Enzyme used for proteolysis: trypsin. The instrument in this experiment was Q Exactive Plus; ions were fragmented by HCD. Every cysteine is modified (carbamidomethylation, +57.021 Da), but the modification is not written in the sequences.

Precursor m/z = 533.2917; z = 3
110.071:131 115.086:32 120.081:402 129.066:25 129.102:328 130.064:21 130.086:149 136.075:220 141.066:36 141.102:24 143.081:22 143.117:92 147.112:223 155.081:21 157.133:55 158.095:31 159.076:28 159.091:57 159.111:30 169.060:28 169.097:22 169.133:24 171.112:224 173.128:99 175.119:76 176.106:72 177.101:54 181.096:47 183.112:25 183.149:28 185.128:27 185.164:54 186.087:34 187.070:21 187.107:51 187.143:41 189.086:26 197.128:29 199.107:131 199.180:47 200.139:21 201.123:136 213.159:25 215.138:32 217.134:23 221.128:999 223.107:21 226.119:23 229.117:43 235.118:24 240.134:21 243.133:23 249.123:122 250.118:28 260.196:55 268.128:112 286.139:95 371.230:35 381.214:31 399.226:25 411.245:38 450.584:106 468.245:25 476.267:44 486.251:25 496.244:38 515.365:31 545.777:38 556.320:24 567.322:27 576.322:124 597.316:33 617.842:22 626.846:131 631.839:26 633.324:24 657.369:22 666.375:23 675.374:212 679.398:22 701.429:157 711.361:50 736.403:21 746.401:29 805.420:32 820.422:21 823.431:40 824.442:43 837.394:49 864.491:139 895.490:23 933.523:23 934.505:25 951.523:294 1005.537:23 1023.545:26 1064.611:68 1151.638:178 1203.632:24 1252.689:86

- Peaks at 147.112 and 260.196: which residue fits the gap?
  Delta = 113.084; match: leucine or isoleucine (L/I) (residue mass 113.084).

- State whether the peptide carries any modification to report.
  The answer is no.

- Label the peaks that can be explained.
  y(1) (147.112); y(2) (260.196); y(4) (515.365); y(6) (701.429); y(7) (864.491); y(8) (951.523); y(8)(2+) (476.267); y(9) (1064.611); y(10) (1151.638); y(10)(2+) (576.322); y(11) (1252.689); y(11)(2+) (626.846); y(12)(2+) (675.374); y(12)(3+) (450.584); b(2) (249.123); y(1)-H2O (129.102); y(1)-NH3 (130.086); y(8)-NH3 (934.505); y(10)-H2O(2+) (567.322); y(11)-H2O(2+) (617.842); a(2) (221.128); int(GE-CO) (159.076); int(GE-H2O) (169.060); int(PT-CO) (171.112); int(SL-CO) (173.128); int(PT-H2O) (181.096); int(SL-H2O) (183.112); int(VL-CO) (185.164); int(GE) (187.070); int(TS) (189.086); int(PT) (199.107); int(SL) (201.123); int(VL) (213.159); int(PTS-H2O) (268.128); int(PTS) (286.139); int(PTSL) (399.226); int(PTSLS) (486.251); immonium F (120.081); immonium Y (136.075)

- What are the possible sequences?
  TFPTSLSYGERVLK
ID confidence: 99%
Runners-up: none found